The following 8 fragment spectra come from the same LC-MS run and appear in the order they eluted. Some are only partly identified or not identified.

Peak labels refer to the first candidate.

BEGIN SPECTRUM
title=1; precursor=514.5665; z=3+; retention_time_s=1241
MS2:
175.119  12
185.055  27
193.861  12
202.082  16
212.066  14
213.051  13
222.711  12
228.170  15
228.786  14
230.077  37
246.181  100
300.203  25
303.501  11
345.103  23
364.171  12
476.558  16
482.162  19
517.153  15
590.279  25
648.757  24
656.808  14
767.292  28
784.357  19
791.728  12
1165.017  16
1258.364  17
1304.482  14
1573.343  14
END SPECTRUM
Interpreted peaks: 246.18 [y2 +VK]; 590.28 [y6]; 364.17 [y7(2+) +H]; 784.36 [y8 +G]; 656.81 [y13(2+)]; 230.08 [b2 +DN]; 345.10 [b3 +N(+0.98)]; 648.76 [b13(2+)]; 228.17 [y2-18]; 212.07 [b2-18]; 213.05 [b2-17]; 202.08 [a2]
Leading candidate: DNN(+0.98)GKDLGHGGDDVK (prob. 0.90)
Molecular formula: C61H96N20O27; Cleavages seen: 6 of 14; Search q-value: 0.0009; Observed mass: 1540.678 Da

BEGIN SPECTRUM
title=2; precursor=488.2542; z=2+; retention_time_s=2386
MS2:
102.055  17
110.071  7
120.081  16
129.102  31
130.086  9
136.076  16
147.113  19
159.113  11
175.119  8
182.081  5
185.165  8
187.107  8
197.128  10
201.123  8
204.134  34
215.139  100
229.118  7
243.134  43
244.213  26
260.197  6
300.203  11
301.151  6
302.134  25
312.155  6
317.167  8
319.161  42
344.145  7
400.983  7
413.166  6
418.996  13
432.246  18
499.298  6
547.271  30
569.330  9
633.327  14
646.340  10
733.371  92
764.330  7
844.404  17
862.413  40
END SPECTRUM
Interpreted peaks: 147.11 [y1 +K]; 204.13 [y2 +G]; 319.16 [y3 +N(+0.98)]; 432.25 [y4 +I]; 547.27 [y5 +D]; 646.34 [y6 +V]; 733.37 [y7 +S]; 862.41 [y8 +E]; 243.13 [b2 +IE]; 129.10 [y1-18]; 130.09 [y1-17]; 187.11 [y2-17]; 301.15 [y3-18]; 302.13 [y3-17]; 844.40 [y8-18]; 312.16 [b3-18]; 215.14 [a2]; 201.12 [internal-DI-28]; 229.12 [internal-DI]; 344.15 [internal-DIN(+0.98)]; 102.06 [immonium E]
Leading candidate: IESVDIN(+0.98)GK (prob. 0.98)
Molecular formula: C41H70N10O17; Cleavages seen: 8 of 8; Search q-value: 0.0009; Observed mass: 974.494 Da

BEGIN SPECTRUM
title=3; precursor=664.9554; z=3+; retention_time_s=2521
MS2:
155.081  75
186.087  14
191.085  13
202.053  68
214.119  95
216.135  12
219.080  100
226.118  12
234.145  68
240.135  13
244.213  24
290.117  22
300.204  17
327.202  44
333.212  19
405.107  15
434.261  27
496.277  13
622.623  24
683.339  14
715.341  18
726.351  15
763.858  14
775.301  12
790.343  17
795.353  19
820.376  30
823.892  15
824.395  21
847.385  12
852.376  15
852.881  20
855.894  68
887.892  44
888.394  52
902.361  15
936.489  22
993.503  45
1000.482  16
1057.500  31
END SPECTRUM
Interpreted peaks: 234.15 [y2 +SK]; 333.21 [y3 +V]; 496.28 [y4 +Y]; 790.34 [y6 +M(+31.99)M]; 1000.48 [y8 +PL]; 1057.50 [y9 +G]; 715.34 [y12(2+) +DEK]; 795.35 [y13(2+) +C(+57.02)]; 852.38 [y14(2+) +N]; 887.89 [y15(2+) +A]; 219.08 [b2 +AM(+15.99)]; 290.12 [b3 +A]; 216.14 [y2-18]; 155.08 [b2-64]; 226.12 [b3-64]; 191.09 [a2]; 405.11 [internal-C(+57.02)DE]; 852.88 [y14(2+)+i]; 888.39 [y15(2+)+i]
Leading candidate: AM(+15.99)ANC(+57.02)DEKGPLM(+31.99)MYVSK (prob. 0.45); alternatively AM(+15.99)ANC(+57.02)DEKGPLMM(+31.99)YVSK (prob. 0.45)
The peaks do not settle the modification site.
Observed mass: 1991.844 Da

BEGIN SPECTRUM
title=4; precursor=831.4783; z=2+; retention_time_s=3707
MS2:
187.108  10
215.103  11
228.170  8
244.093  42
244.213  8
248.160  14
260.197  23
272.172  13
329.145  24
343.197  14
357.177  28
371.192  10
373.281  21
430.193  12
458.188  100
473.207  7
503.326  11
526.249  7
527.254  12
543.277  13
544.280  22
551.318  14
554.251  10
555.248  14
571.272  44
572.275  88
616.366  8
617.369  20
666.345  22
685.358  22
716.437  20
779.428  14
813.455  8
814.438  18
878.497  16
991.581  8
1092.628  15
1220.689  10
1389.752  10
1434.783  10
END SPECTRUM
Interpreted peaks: 248.16 [y2 +TK]; 551.32 [y5 +GFV]; 666.35 [y6 +N(+0.98)]; 779.43 [y7 +L]; 878.50 [y8 +V]; 991.58 [y9 +I]; 1092.63 [y10 +T]; 1220.69 [y11 +Q]; 1434.78 [y13 +DV]; 228.17 [b2 +VK]; 343.20 [b3 +D]
Leading candidate: VKDVQTIVLN(+0.98)GFVTK (prob. 0.99)
Molecular formula: C76H128N18O23; Cleavages seen: 10 of 14; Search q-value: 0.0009; Observed mass: 1660.942 Da

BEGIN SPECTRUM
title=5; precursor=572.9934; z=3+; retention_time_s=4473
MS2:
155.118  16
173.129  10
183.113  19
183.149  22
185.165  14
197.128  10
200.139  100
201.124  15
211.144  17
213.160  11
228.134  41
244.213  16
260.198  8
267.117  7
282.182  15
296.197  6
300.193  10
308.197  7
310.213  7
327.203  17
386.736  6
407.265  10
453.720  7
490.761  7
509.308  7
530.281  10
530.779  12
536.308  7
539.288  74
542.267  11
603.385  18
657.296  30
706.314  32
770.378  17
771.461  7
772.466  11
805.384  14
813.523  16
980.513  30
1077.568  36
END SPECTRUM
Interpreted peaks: 542.27 [y5]; 657.30 [y6 +N(+0.98)]; 770.38 [y7 +I]; 980.51 [y9 +PL]; 490.76 [y9(2+)]; 1077.57 [y10 +P]; 539.29 [y10(2+)]; 228.13 [b2 +NI]; 327.20 [b3 +V]; 530.28 [y10-18(2+)]; 530.78 [y10-17(2+)]; 509.31 [b5-18]; 200.14 [a2]; 173.13 [internal-LS-28]; 183.11 [internal-LS-18]; 183.15 [internal-LP-28]; 185.17 [internal-IV-28]; 201.12 [internal-LS]; 211.14 [internal-LP]; 213.16 [internal-IV]; 282.18 [internal-VLS-18]; 300.19 [internal-VLS]; 308.20 [internal-LPP]; 536.31 [internal-PPLIN(+0.98)]
Leading candidate: NIVLSLPPLIN(+0.98)GNHSK (prob. 0.90)
Molecular formula: C77H129N21O23; Cleavages seen: 7 of 15; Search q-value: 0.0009; Observed mass: 1715.958 Da

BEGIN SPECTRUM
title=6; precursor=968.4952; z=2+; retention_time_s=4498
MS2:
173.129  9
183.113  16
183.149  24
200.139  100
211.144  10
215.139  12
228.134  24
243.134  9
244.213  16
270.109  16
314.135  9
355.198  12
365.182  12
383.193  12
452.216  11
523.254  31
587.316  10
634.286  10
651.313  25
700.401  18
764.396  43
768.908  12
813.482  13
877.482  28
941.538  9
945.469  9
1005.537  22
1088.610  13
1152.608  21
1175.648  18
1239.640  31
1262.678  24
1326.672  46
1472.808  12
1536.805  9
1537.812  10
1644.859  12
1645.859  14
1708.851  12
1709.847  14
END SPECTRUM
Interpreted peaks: 523.25 [y4]; 651.31 [y5 +Q]; 764.40 [y6 +L]; 877.48 [y7 +I]; 1005.54 [y8 +Q]; 1152.61 [y9 +F]; 1239.64 [y10 +S]; 1326.67 [y11 +S]; 1536.81 [y13 +PL]; 768.91 [y13(2+)]; 1708.85 [y15 +N(+0.98)G]; 228.13 [b2 +NI]; 587.32 [y5-64]; 634.29 [y5-17]; 700.40 [y6-64]; 813.48 [y7-64]; 941.54 [y8-64]; 1088.61 [y9-64]; 1175.65 [y10-64]; 1262.68 [y11-64]; 1472.81 [y13-64]; 1644.86 [y15-64]; 200.14 [a2]; 183.15 [internal-PL-28]; 211.14 [internal-PL]; 270.11 [internal-N(+0.98)GP]; 355.20 [internal-GPLS]; 383.19 [internal-IN(+0.98)GP]; 1537.81 [y13+i]; 1645.86 [y15-64+i]; 1709.85 [y15+i]
Leading candidate: NIN(+0.98)GPLSSFQILQM(+15.99)QTK (prob. 0.98)
Molecular formula: C84H138N22O28S; Cleavages seen: 10 of 16; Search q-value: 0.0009; Observed mass: 1934.976 Da

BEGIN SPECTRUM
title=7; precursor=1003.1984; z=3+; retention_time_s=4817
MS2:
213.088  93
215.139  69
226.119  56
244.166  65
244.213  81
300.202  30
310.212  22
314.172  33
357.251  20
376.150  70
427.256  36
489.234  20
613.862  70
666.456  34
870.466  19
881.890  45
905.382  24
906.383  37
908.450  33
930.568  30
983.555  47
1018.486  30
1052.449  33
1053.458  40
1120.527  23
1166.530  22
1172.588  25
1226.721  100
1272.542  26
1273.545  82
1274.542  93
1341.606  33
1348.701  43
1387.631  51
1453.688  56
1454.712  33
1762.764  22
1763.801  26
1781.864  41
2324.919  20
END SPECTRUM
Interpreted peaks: 244.17 [y2 +PK]; 357.25 [y3 +I]; 666.46 [y6 +PLV]; 930.57 [y8 +YT]; 1226.72 [y11 +PQA]; 613.86 [y11(2+)]; 908.45 [b8]; 1120.53 [b10 +PN(+0.98)]; 1453.69 [b13 +GYI]; 1781.86 [b16 +LSQ]; 310.21 [internal-PLV]
Leading candidate: SIDDLNLHPN(+0.98)GYILSQPQAYTPLVIPK (prob. 0.85)
Molecular formula: C138H215N33O42; Cleavages seen: 8 of 26; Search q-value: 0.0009; Observed mass: 3006.573 Da

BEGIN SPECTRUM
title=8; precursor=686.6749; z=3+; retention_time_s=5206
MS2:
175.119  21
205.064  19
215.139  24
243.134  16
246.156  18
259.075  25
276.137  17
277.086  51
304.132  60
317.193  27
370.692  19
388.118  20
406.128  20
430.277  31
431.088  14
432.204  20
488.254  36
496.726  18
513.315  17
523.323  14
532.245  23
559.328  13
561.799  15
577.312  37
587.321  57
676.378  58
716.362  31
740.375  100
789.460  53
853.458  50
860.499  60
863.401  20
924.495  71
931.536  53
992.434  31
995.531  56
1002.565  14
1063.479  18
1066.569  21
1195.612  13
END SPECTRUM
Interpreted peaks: 175.12 [y1 +R]; 246.16 [y2 +A]; 317.19 [y3 +A]; 430.28 [y4 +I]; 577.31 [y5 +M(+15.99)]; 740.38 [y6 +Y]; 370.69 [y6(2+)]; 853.46 [y7 +L]; 924.50 [y8 +A]; 995.53 [y9 +A]; 1066.57 [y10 +A]; 1195.61 [y11 +E]; 863.40 [b8]; 992.43 [b9 +E]; 1063.48 [b10 +A]; 513.32 [y5-64]; 676.38 [y6-64]; 789.46 [y7-64]; 860.50 [y8-64]; 931.54 [y9-64]; 1002.57 [y10-64]
Leading candidate: MGVLAVEM(+31.99)EAAALYM(+15.99)IAAR (prob. 0.60); alternatively M(+31.99)GVLAVEMEAAALYM(+15.99)IAAR (prob. 0.25)
The peaks do not settle the modification site.
Observed mass: 2057.003 Da

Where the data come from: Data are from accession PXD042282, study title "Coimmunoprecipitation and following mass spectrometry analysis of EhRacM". The origin of the sample is Entamoeba histolytica HM-1:IMSS. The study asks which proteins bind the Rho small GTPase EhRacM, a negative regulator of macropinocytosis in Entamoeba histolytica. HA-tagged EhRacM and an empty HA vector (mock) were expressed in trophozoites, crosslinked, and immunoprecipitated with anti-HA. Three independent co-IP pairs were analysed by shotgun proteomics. Peptides were generated by digestion with trypsin. MS used: Orbitrap Fusion Lumos.